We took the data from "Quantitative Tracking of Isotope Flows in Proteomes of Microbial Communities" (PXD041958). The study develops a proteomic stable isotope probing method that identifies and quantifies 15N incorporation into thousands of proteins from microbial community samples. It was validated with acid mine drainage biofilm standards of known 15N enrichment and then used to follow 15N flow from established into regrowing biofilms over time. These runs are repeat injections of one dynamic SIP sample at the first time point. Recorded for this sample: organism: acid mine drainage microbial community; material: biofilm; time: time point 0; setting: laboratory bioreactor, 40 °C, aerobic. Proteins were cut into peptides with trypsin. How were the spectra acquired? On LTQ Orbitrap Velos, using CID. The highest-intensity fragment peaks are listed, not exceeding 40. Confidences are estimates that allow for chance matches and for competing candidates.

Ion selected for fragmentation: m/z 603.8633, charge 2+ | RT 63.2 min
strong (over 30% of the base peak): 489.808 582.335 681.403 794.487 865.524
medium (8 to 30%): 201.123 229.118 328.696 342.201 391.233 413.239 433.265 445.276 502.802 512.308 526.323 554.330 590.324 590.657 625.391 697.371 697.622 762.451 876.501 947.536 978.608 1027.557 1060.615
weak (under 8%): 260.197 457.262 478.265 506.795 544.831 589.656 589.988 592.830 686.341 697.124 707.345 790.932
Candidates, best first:
1. VEIALVHNALK (secure)
Modifications: none
Elemental formula: C55H95N15O15
Explained intensity: 73%
Peak labels: 201.123 -> a2 | 229.118 -> b2 | 260.197 -> y2 | 342.201 -> b3 | 413.239 -> b4 | 433.265 -> y8²⁺ | 445.276 -> y4 | 489.808 -> y9²⁺ | 526.323 -> b5 | 554.330 -> y10²⁺ | 582.335 -> y5 | 625.391 -> b6 | 681.403 -> y6 | 762.451 -> b7 | 794.487 -> y7 | 865.524 -> y8 | 876.501 -> b8 | 947.536 -> b9 | 978.608 -> y9 | 1060.615 -> b10